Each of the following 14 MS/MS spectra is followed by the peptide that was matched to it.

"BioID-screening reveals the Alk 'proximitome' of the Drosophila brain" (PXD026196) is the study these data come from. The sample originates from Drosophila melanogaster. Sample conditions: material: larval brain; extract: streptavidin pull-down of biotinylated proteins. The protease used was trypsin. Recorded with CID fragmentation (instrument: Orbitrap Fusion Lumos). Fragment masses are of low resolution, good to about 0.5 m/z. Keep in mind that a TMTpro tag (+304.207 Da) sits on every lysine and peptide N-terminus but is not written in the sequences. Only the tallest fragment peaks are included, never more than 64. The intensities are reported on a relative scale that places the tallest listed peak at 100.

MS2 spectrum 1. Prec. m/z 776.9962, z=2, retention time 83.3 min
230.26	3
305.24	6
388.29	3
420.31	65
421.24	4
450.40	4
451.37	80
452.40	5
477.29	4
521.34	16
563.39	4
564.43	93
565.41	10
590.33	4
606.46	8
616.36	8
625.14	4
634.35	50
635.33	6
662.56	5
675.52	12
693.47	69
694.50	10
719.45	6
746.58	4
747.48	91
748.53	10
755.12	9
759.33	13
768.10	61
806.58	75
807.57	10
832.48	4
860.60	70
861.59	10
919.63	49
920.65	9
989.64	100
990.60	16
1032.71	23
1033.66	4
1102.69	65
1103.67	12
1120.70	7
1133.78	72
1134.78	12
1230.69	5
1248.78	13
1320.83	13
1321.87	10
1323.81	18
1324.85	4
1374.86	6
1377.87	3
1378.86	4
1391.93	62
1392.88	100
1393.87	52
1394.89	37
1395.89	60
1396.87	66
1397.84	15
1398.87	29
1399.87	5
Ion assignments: 451.37 [y1]; 452.40 [y1 iso1]; 521.34 [b2]; 564.43 [y2]; 565.41 [y2 iso1]; 606.46 [a3]; 616.36 [b3-H2O]; 634.35 [b3]; 635.33 [b3 iso1]; 675.52 [y3-H2O]; 693.47 [y3]; 694.50 [y3 iso1]; 719.45 [a4]; 747.48 [b4]; 748.53 [b4 iso1]; 768.10 [p-H2O++]; 806.58 [y4]; 807.57 [y4 iso1]; 832.48 [a5]; 860.60 [b5]; 861.59 [b5 iso1]; 919.63 [y5]; 920.65 [y5 iso1]; 989.64 [b6]; 990.60 [b6 iso1]; 1032.71 [y6]; 1033.66 [y6 iso1]; 1102.69 [b7]; 1103.67 [b7 iso1]
Top candidate: SEILIELK
Reliability: 99%

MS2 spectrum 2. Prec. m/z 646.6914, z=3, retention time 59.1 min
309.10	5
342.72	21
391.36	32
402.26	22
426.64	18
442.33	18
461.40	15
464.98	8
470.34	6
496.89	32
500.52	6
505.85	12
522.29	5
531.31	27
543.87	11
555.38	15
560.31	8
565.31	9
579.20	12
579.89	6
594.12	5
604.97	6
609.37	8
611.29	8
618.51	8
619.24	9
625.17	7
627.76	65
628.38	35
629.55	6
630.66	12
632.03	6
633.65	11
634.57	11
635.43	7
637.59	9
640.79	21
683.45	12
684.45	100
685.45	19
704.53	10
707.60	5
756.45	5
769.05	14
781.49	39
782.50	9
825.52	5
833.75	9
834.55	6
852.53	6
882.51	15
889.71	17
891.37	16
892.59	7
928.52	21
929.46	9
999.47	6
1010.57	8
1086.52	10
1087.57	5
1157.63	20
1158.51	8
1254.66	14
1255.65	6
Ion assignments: 342.72 [b3++]; 391.36 [b4++ or y6++]; 402.26 [y3]; 442.33 [b1]; 464.98 [y7++]; 496.89 [b7-H2O++]; 500.52 [y8++]; 505.85 [b7++]; 531.31 [y4]; 543.87 [y9++]; 555.38 [b2]; 579.20 [y10++ or b8++]; 627.76 [y11++]; 640.79 [p-H2O+++]; 683.45 [y12-H2O++]; 684.45 [b3]; 685.45 [b3 iso1]; 704.53 [b10++]; 769.05 [b11++]; 781.49 [y6 or b4]; 825.52 [b12++]; 852.53 [b5]; 882.51 [b13++]; 928.52 [y7]; 929.46 [y7 iso1]; 999.47 [y8]; 1010.57 [b7]; 1086.52 [y9]; 1087.57 [y9 iso1]; 1157.63 [y10 or b8]; 1254.66 [y11]; 1255.65 [y11 iso1]
Top candidate: HLEPASAFHLELNR
Reliability: 99%

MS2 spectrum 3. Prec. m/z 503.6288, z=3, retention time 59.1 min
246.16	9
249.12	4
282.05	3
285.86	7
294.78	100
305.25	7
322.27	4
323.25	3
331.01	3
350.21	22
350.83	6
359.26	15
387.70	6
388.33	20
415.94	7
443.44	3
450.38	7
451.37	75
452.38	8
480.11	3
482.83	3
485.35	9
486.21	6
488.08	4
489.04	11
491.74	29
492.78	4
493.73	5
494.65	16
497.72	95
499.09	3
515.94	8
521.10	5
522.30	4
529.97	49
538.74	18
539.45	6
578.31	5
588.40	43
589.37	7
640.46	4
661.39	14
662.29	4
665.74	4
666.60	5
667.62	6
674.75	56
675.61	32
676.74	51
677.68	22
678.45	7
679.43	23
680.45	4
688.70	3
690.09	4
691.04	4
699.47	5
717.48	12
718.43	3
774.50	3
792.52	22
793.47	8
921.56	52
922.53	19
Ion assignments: 246.16 [b1++]; 294.78 [y2++]; 359.26 [y3++]; 415.94 [y4++]; 451.37 [y1]; 497.72 [p-H2O+++]; 529.97 [b6++]; 578.31 [b2]; 588.40 [y2]; 589.37 [y2 iso1]; 661.39 [b3-H2O]; 662.29 [b3-H2O iso1]; 679.43 [b3]; 680.45 [b3 iso1]; 699.47 [y3-H2O]; 717.48 [y3]; 718.43 [y3 iso1]; 774.50 [b4-H2O]; 792.52 [b4]; 793.47 [b4 iso1]; 921.56 [b5]; 922.53 [b5 iso1]
Top candidate: WSTLEHK
Reliability: 98%

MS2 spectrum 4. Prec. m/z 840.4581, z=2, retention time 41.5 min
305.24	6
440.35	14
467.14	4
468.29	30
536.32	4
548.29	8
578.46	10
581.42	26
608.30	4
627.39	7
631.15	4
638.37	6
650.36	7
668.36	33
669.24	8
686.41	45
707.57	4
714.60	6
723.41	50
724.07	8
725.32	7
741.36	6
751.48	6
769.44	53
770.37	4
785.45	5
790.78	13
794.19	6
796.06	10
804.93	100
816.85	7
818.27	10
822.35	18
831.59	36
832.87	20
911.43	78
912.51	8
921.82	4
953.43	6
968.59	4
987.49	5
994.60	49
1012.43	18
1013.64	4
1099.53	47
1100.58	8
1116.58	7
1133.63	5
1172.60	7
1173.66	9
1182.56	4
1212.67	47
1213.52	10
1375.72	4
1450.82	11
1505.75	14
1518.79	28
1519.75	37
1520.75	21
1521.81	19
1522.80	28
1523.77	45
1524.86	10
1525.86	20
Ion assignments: 440.35 [a1]; 468.29 [b1]; 581.42 [b2]; 650.36 [b3-H2O]; 668.36 [b3]; 686.41 [y6]; 741.36 [a4]; 751.48 [b4-H2O]; 769.44 [b4]; 770.37 [b4 iso1]; 831.59 [p-H2O++]; 911.43 [y8]; 912.51 [y8 iso1]; 994.60 [b6]; 1012.43 [y9]; 1099.53 [y10]; 1100.58 [y10 iso1]; 1212.67 [y11]; 1213.52 [y11 iso1]; 1505.75 [b11]
Top candidate: YLSTPQPSNNVR
Reliability: 99%

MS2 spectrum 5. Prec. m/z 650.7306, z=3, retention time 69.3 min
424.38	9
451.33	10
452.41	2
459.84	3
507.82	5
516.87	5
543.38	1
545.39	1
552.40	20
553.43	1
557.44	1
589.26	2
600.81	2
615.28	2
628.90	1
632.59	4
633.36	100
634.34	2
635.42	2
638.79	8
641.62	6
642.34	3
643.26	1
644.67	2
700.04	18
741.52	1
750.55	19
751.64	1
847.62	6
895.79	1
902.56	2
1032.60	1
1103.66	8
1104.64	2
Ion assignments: 424.38 [y5++]; 451.33 [y1]; 452.41 [y1 iso1]; 459.84 [y6++]; 507.82 [b7-H2O++]; 516.87 [b7++]; 552.40 [y2]; 553.43 [y2 iso1]; 633.36 [y3-H2O]; 634.34 [y3-H2O iso1]; 641.62 [b10-H2O++]; 700.04 [b11++]; 750.55 [y4]; 751.64 [y4 iso1]; 847.62 [y5]; 1032.60 [b7]; 1103.66 [b8]; 1104.64 [b8 iso1]
Top candidate: VVAVETEAPVVTK
Reliability: 90%

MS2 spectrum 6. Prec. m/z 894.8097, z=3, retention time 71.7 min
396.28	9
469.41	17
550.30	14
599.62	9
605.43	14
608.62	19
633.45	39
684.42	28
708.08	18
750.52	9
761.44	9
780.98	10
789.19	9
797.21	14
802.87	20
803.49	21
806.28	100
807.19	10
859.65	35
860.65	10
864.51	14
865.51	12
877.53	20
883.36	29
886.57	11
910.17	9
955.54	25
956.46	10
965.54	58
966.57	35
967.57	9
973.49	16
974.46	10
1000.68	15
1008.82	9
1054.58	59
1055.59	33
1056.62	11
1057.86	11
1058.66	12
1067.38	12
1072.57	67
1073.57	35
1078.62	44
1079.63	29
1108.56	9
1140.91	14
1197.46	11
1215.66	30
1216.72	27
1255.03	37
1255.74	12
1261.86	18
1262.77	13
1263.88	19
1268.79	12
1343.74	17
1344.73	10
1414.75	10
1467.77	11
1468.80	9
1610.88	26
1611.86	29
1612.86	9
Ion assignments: 550.30 [y4]; 608.62 [y10++]; 633.45 [y17+++]; 684.42 [b3]; 708.08 [y12++]; 750.52 [y6]; 802.87 [b12++]; 806.28 [y14++]; 859.65 [b13++]; 864.51 [y7]; 886.57 [b5]; 910.17 [b14++]; 955.54 [b6-H2O]; 956.46 [b6-H2O iso1]; 965.54 [y8]; 966.57 [y8 iso1]; 973.49 [b6]; 974.46 [b6 iso1]; 1054.58 [b7-H2O]; 1055.59 [b7-H2O iso1]; 1067.38 [b17++]; 1072.57 [b7]; 1073.57 [b7 iso1]; 1078.62 [y9]; 1079.63 [y9 iso1]; 1108.56 [y20++]; 1140.91 [b18++]; 1197.46 [b19++]; 1215.66 [y10]; 1216.72 [y10 iso1]; 1255.03 [b20++]; 1268.79 [b9]; 1343.74 [y11]; 1344.73 [y11 iso1]; 1414.75 [y12]; 1467.77 [b11]; 1468.80 [b11 iso1]; 1610.88 [y14]; 1611.86 [y14 iso1]
Top candidate: YTDTTSVPVAQHLTNTVFIDR
Reliability: 99%

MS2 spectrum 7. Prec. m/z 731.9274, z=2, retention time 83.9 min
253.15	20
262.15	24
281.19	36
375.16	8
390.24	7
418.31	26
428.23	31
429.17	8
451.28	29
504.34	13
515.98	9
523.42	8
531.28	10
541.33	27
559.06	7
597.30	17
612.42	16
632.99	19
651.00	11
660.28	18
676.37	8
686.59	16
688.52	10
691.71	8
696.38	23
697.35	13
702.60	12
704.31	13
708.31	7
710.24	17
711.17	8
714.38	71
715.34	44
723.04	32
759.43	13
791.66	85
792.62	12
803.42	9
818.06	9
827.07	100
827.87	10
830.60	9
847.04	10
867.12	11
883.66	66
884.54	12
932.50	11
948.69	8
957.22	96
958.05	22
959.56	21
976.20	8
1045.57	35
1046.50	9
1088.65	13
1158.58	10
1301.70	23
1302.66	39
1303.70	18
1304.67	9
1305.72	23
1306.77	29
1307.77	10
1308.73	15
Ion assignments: 375.16 [y3]; 390.24 [a1]; 418.31 [b1]; 504.34 [y4]; 523.42 [y9++]; 531.28 [b2]; 660.28 [b3]; 704.31 [y6]; 723.04 [p-H2O++]; 759.43 [b4]; 803.42 [y7]; 830.60 [b5]; 932.50 [y8]; 959.56 [b6]; 1045.57 [y9]; 1046.50 [y9 iso1]; 1088.65 [b7]
Top candidate: LLEVAEEVTR
Reliability: 99%

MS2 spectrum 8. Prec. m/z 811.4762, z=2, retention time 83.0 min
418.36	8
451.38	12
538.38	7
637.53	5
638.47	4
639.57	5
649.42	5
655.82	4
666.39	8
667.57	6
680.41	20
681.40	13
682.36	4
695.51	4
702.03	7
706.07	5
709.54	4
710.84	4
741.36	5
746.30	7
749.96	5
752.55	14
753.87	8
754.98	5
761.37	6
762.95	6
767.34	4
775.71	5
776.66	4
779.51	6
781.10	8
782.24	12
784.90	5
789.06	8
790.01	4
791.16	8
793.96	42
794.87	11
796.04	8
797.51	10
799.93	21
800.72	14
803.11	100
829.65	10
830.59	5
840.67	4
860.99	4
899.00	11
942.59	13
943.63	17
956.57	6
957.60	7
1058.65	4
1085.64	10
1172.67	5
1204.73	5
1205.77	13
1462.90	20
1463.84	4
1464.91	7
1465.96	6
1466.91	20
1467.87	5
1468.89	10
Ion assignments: 418.36 [b1]; 451.38 [y1]; 538.38 [y2]; 649.42 [y3-NH3]; 666.39 [y3]; 680.41 [b3]; 829.65 [y4]; 830.59 [y4 iso1]; 942.59 [y5]; 956.57 [b5]; 1204.73 [y7]
Top candidate: LFDLYQSK
Reliability: 98%

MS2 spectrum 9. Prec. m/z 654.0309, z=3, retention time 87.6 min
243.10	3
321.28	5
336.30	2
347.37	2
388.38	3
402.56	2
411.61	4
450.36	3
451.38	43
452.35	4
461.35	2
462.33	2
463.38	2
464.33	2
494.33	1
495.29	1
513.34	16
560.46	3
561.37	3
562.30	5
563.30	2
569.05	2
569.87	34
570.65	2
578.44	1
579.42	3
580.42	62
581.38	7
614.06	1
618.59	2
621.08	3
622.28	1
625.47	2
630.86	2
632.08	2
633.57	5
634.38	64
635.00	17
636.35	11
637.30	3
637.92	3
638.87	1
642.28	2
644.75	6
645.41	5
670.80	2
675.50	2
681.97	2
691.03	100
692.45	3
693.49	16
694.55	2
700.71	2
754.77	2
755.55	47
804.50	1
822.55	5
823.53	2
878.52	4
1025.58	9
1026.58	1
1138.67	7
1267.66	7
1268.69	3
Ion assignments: 451.38 [y1]; 452.35 [y1 iso1]; 513.34 [b6++]; 569.87 [b7++]; 580.42 [y2]; 581.38 [y2 iso1]; 625.47 [b8-H2O++]; 634.38 [b3 or b8++]; 691.03 [b9++]; 693.49 [y3]; 694.55 [y3 iso1]; 755.55 [b10++]; 822.55 [y4]; 823.53 [y4 iso1]; 878.52 [b5]; 1025.58 [b6]; 1026.58 [b6 iso1]; 1138.67 [b7]; 1267.66 [b8]; 1268.69 [b8 iso1]
Top candidate: DITEDFLEIEK
Reliability: 99%

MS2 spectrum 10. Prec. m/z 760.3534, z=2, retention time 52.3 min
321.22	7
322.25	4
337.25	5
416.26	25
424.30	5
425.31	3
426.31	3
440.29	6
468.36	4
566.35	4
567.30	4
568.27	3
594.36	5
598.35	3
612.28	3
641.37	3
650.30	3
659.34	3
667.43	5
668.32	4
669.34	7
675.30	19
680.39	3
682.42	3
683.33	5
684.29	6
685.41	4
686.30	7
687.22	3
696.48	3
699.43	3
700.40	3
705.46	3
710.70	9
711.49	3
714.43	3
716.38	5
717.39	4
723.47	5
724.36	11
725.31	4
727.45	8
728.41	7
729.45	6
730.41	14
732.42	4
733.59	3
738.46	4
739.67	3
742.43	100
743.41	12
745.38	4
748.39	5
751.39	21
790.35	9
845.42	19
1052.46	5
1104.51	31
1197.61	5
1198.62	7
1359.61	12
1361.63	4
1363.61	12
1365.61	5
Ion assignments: 416.26 [y4]; 440.29 [a1]; 468.36 [b1]; 675.30 [y7]; 730.41 [b3]; 751.39 [p-H2O++]; 790.35 [y8]; 845.42 [b4]; 1052.46 [y10]; 1104.51 [b7]
Top candidate: YFDDSGDSGPR
Reliability: 90%

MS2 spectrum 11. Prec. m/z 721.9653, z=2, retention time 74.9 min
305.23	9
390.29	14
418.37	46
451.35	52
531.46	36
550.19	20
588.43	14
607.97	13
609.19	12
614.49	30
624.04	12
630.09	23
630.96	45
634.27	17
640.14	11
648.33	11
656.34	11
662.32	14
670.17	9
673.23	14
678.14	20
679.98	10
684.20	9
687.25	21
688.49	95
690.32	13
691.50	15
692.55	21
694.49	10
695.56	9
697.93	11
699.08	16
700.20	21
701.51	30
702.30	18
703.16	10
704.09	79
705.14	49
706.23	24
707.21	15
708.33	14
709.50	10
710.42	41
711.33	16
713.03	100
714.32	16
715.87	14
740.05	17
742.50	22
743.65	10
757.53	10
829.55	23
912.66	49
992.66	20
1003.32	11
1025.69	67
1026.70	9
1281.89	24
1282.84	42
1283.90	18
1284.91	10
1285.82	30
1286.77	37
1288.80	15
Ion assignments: 390.29 [a1]; 418.37 [b1]; 451.35 [y1]; 531.46 [b2]; 588.43 [b3]; 614.49 [y2]; 701.51 [b4]; 713.03 [p-H2O++]; 742.50 [y3]; 743.65 [y3 iso1]; 829.55 [b5]; 912.66 [y5]; 992.66 [b6]; 1025.69 [y6]; 1026.70 [y6 iso1]
Top candidate: IIGLQYK
Reliability: 95%

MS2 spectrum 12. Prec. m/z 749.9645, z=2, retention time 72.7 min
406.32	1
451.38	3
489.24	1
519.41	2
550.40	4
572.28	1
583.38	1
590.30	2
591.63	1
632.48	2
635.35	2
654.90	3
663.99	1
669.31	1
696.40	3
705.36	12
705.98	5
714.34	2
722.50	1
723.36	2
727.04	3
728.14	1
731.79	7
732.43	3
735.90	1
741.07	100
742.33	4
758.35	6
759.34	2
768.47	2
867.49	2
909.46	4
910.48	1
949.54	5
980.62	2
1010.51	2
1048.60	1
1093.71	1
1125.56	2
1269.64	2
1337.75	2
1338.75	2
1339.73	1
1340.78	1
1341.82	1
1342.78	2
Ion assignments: 451.38 [y1]; 550.40 [y2]; 632.48 [b3]; 741.07 [p-H2O++]; 867.49 [y5]; 949.54 [b6]; 1048.60 [b7]
Top candidate: TIIVCDVK
Reliability: 98%

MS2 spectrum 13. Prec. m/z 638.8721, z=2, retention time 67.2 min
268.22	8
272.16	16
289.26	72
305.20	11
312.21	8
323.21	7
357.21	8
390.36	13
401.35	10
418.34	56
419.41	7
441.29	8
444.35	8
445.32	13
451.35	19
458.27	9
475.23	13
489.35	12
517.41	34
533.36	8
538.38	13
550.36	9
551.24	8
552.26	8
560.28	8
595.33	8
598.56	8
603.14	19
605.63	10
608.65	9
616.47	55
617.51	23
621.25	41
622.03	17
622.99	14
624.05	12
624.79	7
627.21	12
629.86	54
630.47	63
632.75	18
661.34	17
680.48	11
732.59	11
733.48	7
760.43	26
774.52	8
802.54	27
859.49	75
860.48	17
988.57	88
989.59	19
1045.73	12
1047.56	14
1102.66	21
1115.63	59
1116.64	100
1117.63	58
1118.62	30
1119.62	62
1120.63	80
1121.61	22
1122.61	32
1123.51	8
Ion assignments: 272.16 [y2-NH3]; 289.26 [y2]; 390.36 [a1]; 418.34 [b1 or y3]; 458.27 [y4-NH3]; 475.23 [y4]; 489.35 [a2]; 517.41 [b2]; 598.56 [b3-H2O]; 616.47 [b3]; 617.51 [b3 iso1]; 629.86 [p-H2O++]; 661.34 [y5]; 760.43 [y6]; 774.52 [a4]; 802.54 [b4]; 859.49 [y7]; 860.48 [y7 iso1]; 988.57 [b6]; 989.59 [b6 iso1]; 1102.66 [b7]
Top candidate: LVVWGENR
Reliability: 99%

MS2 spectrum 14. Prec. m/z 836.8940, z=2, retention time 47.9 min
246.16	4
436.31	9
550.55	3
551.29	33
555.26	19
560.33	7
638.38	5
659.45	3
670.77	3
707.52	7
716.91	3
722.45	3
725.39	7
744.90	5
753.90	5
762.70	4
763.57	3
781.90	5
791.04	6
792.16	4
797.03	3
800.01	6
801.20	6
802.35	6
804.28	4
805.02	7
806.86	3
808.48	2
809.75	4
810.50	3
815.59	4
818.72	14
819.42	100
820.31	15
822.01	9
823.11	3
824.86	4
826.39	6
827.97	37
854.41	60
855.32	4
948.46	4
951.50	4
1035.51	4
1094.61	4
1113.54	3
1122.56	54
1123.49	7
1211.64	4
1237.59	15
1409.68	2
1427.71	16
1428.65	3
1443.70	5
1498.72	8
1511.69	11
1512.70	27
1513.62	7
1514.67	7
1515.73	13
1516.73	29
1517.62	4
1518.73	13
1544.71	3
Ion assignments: 246.16 [y2]; 436.31 [b1]; 551.29 [b2]; 638.38 [b3]; 707.52 [b4-H2O]; 722.45 [y6]; 725.39 [b4]; 802.35 [y7-NH3]; 819.42 [y7]; 820.31 [y7 iso1]; 826.39 [a5]; 827.97 [p-H2O++]; 854.41 [b5]; 855.32 [b5 iso1]; 948.46 [y8]; 951.50 [b6]; 1035.51 [y9]; 1122.56 [y10]; 1123.49 [y10 iso1]; 1211.64 [b8]; 1237.59 [y11]; 1409.68 [b10-H2O]; 1427.71 [b10]; 1428.65 [b10 iso1]; 1498.72 [b11]
Top candidate: MDSSEPPYSEAR
Reliability: 99%